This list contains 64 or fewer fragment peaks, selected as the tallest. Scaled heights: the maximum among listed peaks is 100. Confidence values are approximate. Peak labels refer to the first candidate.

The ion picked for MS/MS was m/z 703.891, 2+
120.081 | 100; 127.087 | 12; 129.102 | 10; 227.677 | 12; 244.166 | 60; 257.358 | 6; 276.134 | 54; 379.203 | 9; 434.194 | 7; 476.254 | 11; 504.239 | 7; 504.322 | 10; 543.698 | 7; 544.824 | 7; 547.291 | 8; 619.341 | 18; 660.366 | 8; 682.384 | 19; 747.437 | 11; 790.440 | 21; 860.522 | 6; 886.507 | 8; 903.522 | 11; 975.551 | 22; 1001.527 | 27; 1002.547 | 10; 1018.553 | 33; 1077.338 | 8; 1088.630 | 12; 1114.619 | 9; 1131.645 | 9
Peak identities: 244.166 = y2; 504.322 = y4; 619.341 = y5; 790.440 = y6; 903.522 = y7; 1018.553 = y8; 1131.645 = y9; 276.134 = b3; 504.239 = b5; 129.102 = y1-H2O; 886.507 = y7-NH3; 1001.527 = y8-NH3; 1114.619 = y9-NH3; 120.081 = F immonium
Proposed peptide: AGFLDLK(carb)DFLPK
Confidence: 90%
Intensity explained: 68% | Cleavages seen: 7 of 11 | Protein: Talin-1 (TLN1, Q9Y490) | Species: Homo sapiens | Observed mass: 1405.767 Da

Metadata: Taxon: Homo sapiens. Recorded for this sample: material: colon biopsy tissue; clinical group: severe ulcerative colitis; treatment: none (no infliximab history). The proteins underwent trypsin digestion. Instrument: Orbitrap Exploris 480, HCD.